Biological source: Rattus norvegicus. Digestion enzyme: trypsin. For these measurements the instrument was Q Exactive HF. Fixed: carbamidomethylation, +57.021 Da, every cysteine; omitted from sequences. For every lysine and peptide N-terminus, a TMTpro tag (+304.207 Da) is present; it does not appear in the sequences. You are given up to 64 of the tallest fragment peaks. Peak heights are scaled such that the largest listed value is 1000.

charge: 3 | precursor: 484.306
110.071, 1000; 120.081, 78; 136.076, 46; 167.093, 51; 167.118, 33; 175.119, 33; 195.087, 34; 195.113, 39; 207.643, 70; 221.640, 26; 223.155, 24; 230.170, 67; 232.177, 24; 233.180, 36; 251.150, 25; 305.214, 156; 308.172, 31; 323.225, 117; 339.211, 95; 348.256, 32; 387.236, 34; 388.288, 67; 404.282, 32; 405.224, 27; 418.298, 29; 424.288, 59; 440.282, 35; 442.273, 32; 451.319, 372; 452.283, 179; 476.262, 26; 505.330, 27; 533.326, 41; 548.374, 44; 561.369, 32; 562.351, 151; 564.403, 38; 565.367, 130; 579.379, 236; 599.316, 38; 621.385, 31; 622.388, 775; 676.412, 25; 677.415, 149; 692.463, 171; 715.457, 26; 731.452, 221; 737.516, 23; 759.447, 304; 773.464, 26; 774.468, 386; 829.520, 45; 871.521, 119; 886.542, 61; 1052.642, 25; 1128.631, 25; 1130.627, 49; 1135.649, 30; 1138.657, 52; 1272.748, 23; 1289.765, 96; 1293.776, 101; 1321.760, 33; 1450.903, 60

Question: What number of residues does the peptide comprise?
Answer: 7 residues in total.

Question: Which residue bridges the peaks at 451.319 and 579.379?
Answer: The interval measures 128.060 and matches glutamine (Q), residue mass 128.059.

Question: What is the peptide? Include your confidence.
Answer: {"HLGFLQK": "85%"}

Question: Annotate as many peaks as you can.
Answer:
- 451.319: y1
- 579.379: y2
- 692.463: y3
- 442.273: b1
- 221.640: b1²⁺
- 759.447: b4
- 561.369: y2-H2O
- 562.351: y2-NH3
- 731.452: a4
- 1450.903: p
- 110.071: imm. H
- 120.081: imm. F
- 305.214: intact tag

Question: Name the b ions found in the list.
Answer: b1 and b4.

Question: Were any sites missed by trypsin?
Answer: Missed sites: 0.

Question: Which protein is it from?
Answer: Serine/threonine-protein kinase ATR (Atr, D3Z822), residues 1667 to 1673.